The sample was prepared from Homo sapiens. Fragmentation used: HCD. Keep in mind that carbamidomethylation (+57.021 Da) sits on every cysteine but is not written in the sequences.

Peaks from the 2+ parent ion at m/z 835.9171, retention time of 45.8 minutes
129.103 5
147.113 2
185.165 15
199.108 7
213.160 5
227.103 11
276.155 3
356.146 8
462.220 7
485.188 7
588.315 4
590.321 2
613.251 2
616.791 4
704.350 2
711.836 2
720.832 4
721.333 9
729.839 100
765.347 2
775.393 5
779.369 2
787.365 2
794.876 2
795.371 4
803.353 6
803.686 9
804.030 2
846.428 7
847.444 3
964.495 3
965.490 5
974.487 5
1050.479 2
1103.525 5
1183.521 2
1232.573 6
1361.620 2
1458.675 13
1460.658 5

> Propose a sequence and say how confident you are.
IVPEEEQAANKGEEK
Confidence in the match: 0.99
Other possibilities: none

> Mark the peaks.
129.103 → y1-H2O
147.113 → y1
185.165 → a2
199.108 → internal-PE-CO
213.160 → b2
227.103 → internal-PE
276.155 → y2
356.146 → internal-PEE
462.220 → y4
485.188 → internal-PEEE
590.321 → y5
613.251 → internal-PEEEQ
616.791 → y11^2
704.350 → y6
720.832 → y13-H2O^2
721.333 → y13-NH3^2
729.839 → y13^2
775.393 → y7
779.369 → y14^2
846.428 → y8
974.487 → y9
1103.525 → y10
1232.573 → y11
1361.620 → y12
1458.675 → y13

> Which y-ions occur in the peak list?
y1, y2, y4, y5, y6, y7, y8, y9, y10, y11, y12, y13 and y14.

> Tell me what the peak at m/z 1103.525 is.
That peak, m/z 1103.525, is y10: the last 10 residues (EQAANKGEEK), charge 1+.